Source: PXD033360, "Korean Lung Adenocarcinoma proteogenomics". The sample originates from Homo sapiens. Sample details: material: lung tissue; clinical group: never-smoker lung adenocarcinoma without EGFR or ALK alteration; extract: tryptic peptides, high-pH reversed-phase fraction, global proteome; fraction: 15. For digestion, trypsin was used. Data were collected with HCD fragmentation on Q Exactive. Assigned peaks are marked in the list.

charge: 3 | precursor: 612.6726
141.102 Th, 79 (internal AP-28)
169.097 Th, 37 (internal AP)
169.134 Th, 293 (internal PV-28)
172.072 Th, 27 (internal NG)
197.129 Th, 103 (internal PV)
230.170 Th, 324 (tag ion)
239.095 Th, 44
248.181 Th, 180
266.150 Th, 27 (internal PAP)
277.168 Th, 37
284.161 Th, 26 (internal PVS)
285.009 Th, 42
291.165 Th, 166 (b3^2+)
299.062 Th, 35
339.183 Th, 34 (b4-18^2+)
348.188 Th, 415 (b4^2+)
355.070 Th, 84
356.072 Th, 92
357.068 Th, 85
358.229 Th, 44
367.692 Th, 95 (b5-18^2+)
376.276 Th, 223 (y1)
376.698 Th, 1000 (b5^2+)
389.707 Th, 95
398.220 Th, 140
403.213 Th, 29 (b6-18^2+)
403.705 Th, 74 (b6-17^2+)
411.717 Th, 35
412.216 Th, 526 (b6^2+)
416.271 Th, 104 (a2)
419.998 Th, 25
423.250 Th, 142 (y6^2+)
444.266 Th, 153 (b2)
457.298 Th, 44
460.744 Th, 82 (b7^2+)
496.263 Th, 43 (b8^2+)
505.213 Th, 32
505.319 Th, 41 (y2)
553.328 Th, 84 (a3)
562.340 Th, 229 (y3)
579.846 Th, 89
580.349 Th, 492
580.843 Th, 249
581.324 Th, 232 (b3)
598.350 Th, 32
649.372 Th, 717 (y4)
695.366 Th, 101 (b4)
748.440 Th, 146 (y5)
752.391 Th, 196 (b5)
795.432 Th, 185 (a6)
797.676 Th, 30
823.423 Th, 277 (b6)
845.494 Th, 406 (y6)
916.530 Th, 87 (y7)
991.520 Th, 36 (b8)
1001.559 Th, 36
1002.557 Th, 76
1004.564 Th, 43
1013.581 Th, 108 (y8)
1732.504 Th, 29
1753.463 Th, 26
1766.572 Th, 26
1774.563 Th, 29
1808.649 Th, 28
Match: (tmt)-S(fo)VHNGAPAPVSGEK(tmt), 85% or anything else, 15%
PTMs: a TMT 6/10/11-plex tag on the N-terminus, formylation on S1 and a TMT 6/10/11-plex tag on K14
Elemental formula: C74[13C]8H132N20[15N]2O25
Intensity explained: 76%
Bonds covered: 12 of 13
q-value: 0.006
Protein's organism: Homo sapiens
Precursor neutral mass: 1834.996 Da